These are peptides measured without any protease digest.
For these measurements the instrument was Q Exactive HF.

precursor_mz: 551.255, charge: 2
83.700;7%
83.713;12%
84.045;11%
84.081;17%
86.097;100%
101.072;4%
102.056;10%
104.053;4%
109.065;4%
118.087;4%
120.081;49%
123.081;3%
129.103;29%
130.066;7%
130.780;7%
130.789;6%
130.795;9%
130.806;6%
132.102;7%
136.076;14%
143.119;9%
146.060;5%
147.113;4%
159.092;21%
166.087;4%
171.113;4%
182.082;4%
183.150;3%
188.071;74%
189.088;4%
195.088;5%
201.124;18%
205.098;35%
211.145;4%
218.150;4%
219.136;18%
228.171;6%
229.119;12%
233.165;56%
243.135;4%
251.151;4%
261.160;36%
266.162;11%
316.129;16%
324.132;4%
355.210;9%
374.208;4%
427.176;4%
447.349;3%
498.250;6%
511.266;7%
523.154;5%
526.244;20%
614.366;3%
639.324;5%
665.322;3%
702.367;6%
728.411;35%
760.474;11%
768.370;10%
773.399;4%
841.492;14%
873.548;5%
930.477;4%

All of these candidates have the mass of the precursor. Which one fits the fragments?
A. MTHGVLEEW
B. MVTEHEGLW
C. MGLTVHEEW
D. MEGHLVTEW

Candidate A: MTHGVLEEW.

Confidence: 99%
Explained peaks:
* 84.045 = imm. E-H2O
* 86.097 = imm. L/I
* 102.056 = imm. E
* 104.053 = imm. M
* 159.092 = imm. W
* 205.098 = y1
* 316.129 = y2-H2O
* 427.176 = b4
* 498.250 = a5
* 526.244 = b5
* 639.324 = b6
* 768.370 = b7